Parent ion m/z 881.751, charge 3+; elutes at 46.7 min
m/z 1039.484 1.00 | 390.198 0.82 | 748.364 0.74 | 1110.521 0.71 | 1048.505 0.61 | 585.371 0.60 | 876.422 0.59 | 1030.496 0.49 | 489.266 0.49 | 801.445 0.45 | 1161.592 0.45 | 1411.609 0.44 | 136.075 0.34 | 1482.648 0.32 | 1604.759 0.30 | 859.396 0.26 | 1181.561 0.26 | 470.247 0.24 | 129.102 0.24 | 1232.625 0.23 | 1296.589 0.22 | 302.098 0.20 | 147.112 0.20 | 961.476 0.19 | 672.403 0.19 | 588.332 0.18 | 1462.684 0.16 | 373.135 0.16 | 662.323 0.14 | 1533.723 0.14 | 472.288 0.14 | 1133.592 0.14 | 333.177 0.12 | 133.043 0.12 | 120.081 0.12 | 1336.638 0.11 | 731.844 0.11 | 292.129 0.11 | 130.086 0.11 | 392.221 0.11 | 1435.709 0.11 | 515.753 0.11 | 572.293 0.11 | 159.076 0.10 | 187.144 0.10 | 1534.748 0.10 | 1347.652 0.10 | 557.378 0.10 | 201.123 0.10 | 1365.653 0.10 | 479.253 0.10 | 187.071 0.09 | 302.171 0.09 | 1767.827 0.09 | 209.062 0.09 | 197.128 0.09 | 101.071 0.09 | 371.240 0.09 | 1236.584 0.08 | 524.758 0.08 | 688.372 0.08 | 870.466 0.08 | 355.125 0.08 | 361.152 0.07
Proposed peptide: RTLTISQ(deam)C(cam)SLADDAAYQC(cam)VVGGEK
Match probability: 0.99
Calculated monoisotopic mass: 2642.2316 Da
Intensity explained: 89%
Cleavages seen: 20 of 23
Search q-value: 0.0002
Organism: Homo sapiens
Measured neutral mass: 2642.231 Da
Stretches of unproven order: R1-L3, G22-E23
Fragment assignments: 147.112: y1, 333.177: y3, 390.198: y4, 489.266: y5, 588.332: y6, 748.364: y7, 876.422: y8, 1039.484: y9, 1110.521: y10, 1181.561: y11, 1296.589: y12, 1411.609: y13, 1482.648: y14, 371.240: b3, 472.288: b4, 585.371: b5, 672.403: b6, 801.445: b7, 961.476: b8, 1048.505: b9, 524.758: b9++, 1161.592: b10, 1232.625: b11, 1347.652: b12, 1462.684: b13, 731.844: b13++, 1533.723: b14, 1604.759: b15, 1767.827: b16, 129.102: y1-H2O, 130.086: y1-NH3, 859.396: y8-NH3, 392.221: b7-H2O++, 1030.496: b9-H2O, 515.753: b9-H2O++, 572.293: b10-H2O++, 557.378: a5, 1133.592: a10, 159.076: AD-CO internal, 187.071: AD internal, 201.123: IS internal, 292.129: YQ internal, 302.098: ADD internal, 302.171: TIS internal, 361.152: C(cam)SL internal, 373.135: ADDA internal, 101.071: Imm-Q, 133.043: Imm-C(cam), 136.075: Imm-Y

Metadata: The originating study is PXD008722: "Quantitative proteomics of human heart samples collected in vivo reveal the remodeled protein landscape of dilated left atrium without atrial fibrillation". The origin of the sample is Homo sapiens. The proteins were cleaved with trypsin. The spectra come from Q Exactive, and fragmentation was by HCD.